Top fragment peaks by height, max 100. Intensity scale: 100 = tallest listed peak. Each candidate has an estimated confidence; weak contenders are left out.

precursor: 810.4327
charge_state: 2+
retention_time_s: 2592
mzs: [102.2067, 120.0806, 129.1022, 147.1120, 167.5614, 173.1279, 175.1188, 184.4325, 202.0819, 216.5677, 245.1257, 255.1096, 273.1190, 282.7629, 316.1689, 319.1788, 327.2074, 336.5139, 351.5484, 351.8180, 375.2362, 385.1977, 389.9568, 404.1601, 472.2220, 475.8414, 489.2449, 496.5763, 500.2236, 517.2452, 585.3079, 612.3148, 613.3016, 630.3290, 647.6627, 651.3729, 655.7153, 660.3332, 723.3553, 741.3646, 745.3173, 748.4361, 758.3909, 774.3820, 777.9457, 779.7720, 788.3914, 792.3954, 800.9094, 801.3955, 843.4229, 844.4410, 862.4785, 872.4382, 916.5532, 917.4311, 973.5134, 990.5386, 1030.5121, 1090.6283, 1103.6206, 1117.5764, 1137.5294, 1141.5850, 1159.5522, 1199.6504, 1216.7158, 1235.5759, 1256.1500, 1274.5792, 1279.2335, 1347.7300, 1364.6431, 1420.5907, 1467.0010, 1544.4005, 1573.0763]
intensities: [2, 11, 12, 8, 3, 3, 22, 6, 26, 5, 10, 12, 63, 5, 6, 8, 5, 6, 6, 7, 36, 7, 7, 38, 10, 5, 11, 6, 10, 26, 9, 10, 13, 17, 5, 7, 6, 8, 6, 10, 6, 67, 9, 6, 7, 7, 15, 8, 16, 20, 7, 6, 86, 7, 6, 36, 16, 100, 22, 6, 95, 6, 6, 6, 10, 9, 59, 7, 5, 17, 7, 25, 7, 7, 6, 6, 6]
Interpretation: NSAMLLQNPYITVR, probability 99%
PTMs: none
Calculated monoisotopic mass: 1618.8501 Da
Backbone bonds with an ion: 9 of 13
Observed mass: 1618.851 Da
Residues whose order the peaks leave open: N1-S2, P9-I11, T12-V13
Peaks accounted for:
175.12 y1
202.08 b2
245.13 a3
255.11 b3-H2O
273.12 b3
316.17 AML internal
375.24 y3
404.16 b4
500.22 b5-NH3
517.25 b5
612.31 b6-H2O
613.30 b6-NH3
630.33 b6
741.36 b7-NH3
748.44 y6
758.39 b7
844.44 a8
862.48 y7
872.44 b8
973.51 y8-NH3
990.54 y8
1103.62 y9
1216.72 y10
1347.73 y11

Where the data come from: Method used for fragmentation: HCD. The peptides are synthetic standards.